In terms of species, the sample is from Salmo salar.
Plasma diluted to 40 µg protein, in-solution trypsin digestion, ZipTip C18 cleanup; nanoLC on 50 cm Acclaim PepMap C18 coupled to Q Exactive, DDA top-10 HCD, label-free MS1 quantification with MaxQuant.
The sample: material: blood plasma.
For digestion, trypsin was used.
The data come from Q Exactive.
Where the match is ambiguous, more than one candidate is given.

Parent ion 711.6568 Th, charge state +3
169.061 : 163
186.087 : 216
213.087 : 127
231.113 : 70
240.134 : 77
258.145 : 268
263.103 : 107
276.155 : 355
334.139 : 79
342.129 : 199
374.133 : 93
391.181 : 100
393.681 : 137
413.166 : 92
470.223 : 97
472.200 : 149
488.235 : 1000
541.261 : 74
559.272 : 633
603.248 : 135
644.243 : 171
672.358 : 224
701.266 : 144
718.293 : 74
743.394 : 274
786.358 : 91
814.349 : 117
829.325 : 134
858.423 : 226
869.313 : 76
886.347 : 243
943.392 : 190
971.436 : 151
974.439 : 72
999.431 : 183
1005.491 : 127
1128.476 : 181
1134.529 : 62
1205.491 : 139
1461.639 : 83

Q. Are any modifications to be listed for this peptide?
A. Yes, modified as follows: carbamidomethylation on C6.

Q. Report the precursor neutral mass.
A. (m/z − 1.00728) × 3 = 2131.949 Da.

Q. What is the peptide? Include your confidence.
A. ANPDRC[+57.0215]DGIEFDAIAPDEK - 99%

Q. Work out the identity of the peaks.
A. 169.061 b(2)-NH3, 186.087 b(2), 213.087 internal PD, 258.145 y(2)-H2O, 263.103 internal FD, 276.155 y(2), 334.139 internal FDA, 342.129 internal PDE, 391.181 y(3), 413.166 internal APDE, 470.223 y(4)-H2O, 488.235 y(4), 541.261 y(5)-H2O, 559.272 y(5), 644.243 internal PDRC[+57.0215]D, 672.358 y(6), 701.266 internal PDRC[+57.0215]DG, 743.394 y(7), 829.325 b(7), 858.423 y(8), 869.313 b(8)-NH3, 886.347 b(8), 971.436 a(9), 974.439 y(17)++, 999.431 b(9), 1005.491 y(9), 1128.476 b(10), 1134.529 y(10)

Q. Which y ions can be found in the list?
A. y2, y3, y4, y5, y6, y7, y8, y9, y10 and y17.

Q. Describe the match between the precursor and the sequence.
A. theoretical_mz=711.6566; error=+0.2 ppm.